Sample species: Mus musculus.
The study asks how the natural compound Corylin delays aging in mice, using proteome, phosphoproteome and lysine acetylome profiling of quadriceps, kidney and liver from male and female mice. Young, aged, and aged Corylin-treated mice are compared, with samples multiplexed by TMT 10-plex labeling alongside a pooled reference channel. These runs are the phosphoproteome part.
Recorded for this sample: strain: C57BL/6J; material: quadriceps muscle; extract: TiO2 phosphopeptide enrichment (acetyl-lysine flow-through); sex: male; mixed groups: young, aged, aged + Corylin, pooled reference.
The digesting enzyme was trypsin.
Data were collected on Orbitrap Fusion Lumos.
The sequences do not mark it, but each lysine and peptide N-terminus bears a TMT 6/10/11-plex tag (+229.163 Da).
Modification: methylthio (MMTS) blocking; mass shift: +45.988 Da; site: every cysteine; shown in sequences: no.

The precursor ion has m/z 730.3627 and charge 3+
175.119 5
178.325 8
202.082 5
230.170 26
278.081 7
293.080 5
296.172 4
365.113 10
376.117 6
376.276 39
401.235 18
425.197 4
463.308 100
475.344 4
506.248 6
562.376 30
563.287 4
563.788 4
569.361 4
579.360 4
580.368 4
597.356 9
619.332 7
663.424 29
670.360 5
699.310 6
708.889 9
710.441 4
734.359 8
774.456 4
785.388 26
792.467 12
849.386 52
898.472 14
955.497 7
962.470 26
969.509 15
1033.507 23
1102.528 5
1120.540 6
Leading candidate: M(ox)EIDDLASNM(diox)ETVSK
Confidence: fairly confident
Not ruled out: none found
Modifications: oxidation on M1 and dioxidation on M10; Chemical formula: C84[13C]8H155N19[15N]2O35S2; Monoisotopic mass: 2188.0645 Da; Error: +0.8 ppm; Intensity explained: 83%; Source protein: Myosin-4 (Myh4, Q5SX39); Taxon: Mus musculus; Stretches of unproven order: M1-E2
Matched peaks: SN internal (202.082); whole tag (230.170); NM(diox) internal (278.081); M(diox)E internal (293.080); SNM(diox) internal (365.113); y1 (376.276); y2 (463.308); b2 (506.248); y3 (562.376); b3 (619.332); y4 (663.424); b4-CH4SO (670.360); b4 (734.359); y5-H2O (774.456); b5-CH4SO (785.388); y5 (792.467); b5 (849.386); b6-CH4SO (898.472); y6 (955.497); b6 (962.470); b7-CH4SO (969.509); b7 (1033.507); b8-H2O (1102.528); b8 (1120.540)